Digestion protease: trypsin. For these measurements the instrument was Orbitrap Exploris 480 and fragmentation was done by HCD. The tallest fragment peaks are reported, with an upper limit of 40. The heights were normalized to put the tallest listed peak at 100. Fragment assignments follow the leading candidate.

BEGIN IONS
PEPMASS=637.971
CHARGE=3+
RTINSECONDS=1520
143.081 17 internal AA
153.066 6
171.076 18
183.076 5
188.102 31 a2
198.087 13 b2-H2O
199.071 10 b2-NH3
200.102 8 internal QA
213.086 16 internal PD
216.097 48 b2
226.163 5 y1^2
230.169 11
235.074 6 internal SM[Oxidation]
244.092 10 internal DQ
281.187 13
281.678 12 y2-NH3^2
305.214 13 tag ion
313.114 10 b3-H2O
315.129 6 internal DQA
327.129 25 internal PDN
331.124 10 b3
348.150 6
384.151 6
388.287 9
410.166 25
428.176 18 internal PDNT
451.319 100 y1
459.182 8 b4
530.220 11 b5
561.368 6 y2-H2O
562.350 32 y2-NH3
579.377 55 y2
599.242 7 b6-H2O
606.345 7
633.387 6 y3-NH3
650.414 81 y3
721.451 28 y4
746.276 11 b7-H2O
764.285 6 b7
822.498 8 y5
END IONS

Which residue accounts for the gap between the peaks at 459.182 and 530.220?
The gap is 71.038, which matches alanine (A), residue mass 71.037.

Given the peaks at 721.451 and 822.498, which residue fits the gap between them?
The match is threonine (T): gap 101.047, residue mass 101.048.

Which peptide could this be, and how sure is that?
NTDQASM[Oxidation]PDNTAAQK[TMTpro]
Reliability: secure, 98%
Lower-ranked matches: none

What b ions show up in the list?
b2, b3, b4, b5 and b7.

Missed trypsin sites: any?
It has none.